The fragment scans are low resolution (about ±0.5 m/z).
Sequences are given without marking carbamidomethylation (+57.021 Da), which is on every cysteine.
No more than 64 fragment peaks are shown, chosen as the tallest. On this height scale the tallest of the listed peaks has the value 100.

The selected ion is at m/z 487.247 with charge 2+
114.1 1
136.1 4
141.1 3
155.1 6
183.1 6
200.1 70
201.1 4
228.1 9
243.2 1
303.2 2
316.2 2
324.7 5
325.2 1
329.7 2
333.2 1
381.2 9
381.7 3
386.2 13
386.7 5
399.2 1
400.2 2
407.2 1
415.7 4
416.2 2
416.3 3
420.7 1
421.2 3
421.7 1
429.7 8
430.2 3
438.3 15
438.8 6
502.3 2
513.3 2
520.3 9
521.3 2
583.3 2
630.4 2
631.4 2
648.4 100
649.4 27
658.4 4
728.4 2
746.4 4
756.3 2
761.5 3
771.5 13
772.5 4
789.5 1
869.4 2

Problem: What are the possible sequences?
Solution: NIYS[Phospho]IRK 99%

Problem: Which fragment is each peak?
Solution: {"Imm-Y": 136.1, "a2": 200.1, "b2": 228.1, "y5-H3PO4++": 324.7, "y6-H3PO4++": 381.2, "y3": 416.3, "y6++": 430.2, "p-H3PO4++": 438.3, "y4": 583.3, "y5-H3PO4": 648.4, "y5-H3PO4 isotope": 649.4, "y5-H2O": 728.4, "y5": 746.4, "y6-H3PO4": 761.5}

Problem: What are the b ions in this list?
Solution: b2.

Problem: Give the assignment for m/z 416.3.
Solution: m/z 416.3 corresponds to y3, i.e. the last 3 residues (IRK), charge 1+.

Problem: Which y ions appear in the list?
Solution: y3, y4, y5 and y6.